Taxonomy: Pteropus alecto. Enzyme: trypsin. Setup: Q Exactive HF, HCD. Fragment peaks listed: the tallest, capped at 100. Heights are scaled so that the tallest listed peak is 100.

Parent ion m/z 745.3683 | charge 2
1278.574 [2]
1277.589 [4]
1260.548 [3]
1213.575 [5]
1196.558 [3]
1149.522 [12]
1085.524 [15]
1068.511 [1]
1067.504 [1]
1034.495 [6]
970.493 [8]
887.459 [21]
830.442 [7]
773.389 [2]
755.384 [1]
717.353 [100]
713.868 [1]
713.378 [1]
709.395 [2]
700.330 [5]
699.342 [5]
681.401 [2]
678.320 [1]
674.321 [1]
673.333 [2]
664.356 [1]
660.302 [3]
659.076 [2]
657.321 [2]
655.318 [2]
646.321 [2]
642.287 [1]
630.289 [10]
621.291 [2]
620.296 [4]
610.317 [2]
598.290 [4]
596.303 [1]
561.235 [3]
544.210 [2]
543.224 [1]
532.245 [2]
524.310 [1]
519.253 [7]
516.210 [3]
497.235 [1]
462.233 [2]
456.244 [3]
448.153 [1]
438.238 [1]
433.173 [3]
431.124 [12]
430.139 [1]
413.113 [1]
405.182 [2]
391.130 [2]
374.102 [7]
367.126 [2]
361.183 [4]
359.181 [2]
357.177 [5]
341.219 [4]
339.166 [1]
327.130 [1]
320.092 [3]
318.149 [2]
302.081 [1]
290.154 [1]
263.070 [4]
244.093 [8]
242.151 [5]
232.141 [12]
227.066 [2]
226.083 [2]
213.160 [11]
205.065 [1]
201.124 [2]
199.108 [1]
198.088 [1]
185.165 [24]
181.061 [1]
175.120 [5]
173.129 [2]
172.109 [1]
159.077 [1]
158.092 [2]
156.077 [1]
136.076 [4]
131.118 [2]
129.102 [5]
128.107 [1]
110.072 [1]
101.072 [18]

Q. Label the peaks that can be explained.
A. y1 +R (175.120); y2 +G (232.141); y3 +E (361.183); y4 +T (462.233); y5 +G (519.253); y6 +T (620.296); y7 +P (717.353); y7(2+) (359.181); y8 +L (830.442); y9 +G (887.459); y10 +M(ox) (1034.495); y11 +D (1149.522); y12 +Q (1277.589); b2 +VL (213.160); b3 +Q (341.219); b4 +D (456.244); b6 +M(ox)G (660.302); b7 +L (773.389); y1-NH3 (158.092); y7-H2O (699.342); y7-NH3 (700.330); y10-CH4SO (970.493); y11-CH4SO (1085.524); y12-CH4SO (1213.575); y12-NH3 (1260.548); y12-H2O(2+) (630.289); b4-H2O (438.238); b6-CH4SO (596.303); b6-H2O (642.287); b7-H2O (755.384); a2 (185.165); TG internal (159.077); PT internal (199.108); M(ox)G internal (205.065); LQ internal (242.151); QD internal (244.093); DM(ox) internal (263.070); M(ox)GL internal (318.149); DM(ox)G internal (320.092); LQD internal (357.177); QDM(ox) internal (391.130); DM(ox)GL internal (433.173); QDM(ox)G internal (448.153); imm Q (101.072)

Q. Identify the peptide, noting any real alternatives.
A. VLQDM(ox)GLPTGTEGR, firm

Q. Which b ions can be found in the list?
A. b2, b3, b4, b6 and b7.

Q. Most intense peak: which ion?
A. m/z 717.353 corresponds to y7, i.e. the last 7 residues (PTGTEGR), charge 1+.

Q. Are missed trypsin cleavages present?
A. None present.

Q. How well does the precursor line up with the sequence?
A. Error -1.5 ppm vs. calculated m/z 745.3694.